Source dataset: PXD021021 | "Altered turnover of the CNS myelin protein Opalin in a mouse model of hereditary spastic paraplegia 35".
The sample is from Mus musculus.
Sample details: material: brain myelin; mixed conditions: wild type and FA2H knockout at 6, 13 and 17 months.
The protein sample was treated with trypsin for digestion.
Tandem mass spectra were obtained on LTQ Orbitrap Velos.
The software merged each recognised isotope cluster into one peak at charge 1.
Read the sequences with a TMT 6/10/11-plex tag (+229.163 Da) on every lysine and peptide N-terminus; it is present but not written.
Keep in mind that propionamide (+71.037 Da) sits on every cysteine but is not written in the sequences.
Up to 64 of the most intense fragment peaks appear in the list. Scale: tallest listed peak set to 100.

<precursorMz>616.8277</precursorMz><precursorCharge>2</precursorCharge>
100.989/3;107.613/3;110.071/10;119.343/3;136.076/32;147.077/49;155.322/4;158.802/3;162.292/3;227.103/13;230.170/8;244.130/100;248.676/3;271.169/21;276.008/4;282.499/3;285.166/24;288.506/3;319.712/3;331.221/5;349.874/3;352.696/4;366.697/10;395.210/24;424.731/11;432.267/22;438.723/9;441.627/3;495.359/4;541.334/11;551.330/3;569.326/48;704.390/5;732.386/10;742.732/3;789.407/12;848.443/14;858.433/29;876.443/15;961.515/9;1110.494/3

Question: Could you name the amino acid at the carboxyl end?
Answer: Glutamine, i.e. Q.

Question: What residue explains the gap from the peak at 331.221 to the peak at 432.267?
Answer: Gap of 101.046 observed, consistent with residue mass 101.048 for threonine (T).

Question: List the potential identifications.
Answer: TTHYGSLPQ (prob. 0.99)

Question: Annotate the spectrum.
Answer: {"147.077": "y1", "244.130": "y2", "331.221": "b1", "432.267": "b2", "569.326": "b3", "732.386": "b4", "366.697": "b4^2", "789.407": "b5", "395.210": "b5^2", "876.443": "b6", "438.723": "b6^2", "227.103": "y2-NH3", "858.433": "b6-H2O", "541.334": "a3", "704.390": "a4", "848.443": "a6", "110.071": "immonium H", "136.076": "immonium Y", "230.170": "whole tag"}

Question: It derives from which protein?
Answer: Myelin basic protein (Mbp, P04370), residues 196 to 204.

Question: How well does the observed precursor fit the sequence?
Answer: Error in ppm: +0.7 (calculated m/z 616.8273).

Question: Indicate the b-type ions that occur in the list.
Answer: b1, b2, b3, b4, b5 and b6.

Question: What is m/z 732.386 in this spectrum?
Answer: Peak at m/z 732.386, assigned b4: the first 4 residues (TTHY), charge 1+.